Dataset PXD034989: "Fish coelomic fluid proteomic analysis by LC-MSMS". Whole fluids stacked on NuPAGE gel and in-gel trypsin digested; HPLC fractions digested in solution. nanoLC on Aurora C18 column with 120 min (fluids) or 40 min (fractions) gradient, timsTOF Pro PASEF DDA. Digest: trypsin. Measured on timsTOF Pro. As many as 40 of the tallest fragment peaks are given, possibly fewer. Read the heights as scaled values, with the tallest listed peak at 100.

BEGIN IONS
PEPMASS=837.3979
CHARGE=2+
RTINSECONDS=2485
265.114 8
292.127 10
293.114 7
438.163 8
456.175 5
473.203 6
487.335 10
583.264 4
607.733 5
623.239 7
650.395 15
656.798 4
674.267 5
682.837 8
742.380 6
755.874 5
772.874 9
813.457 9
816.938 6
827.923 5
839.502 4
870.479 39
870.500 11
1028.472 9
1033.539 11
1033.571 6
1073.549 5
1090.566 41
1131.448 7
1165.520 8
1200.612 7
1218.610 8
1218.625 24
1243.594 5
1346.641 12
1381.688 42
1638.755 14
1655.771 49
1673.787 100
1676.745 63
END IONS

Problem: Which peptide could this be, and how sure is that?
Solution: EYYQGYGYYAIRK (prob. 99%)

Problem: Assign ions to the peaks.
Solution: 265.114 a2, 292.127 int. YQ, 293.114 b2, 438.163 b3-H2O, 456.175 b3, 487.335 y4, 623.239 b5-H2O, 650.395 y5, 682.837 y11-NH3++, 772.874 y12++, 813.457 y6, 870.479 y7, 1033.539 y8, 1073.549 y9-NH3, 1090.566 y9, 1218.625 y10, 1381.688 y11, 1673.787 parent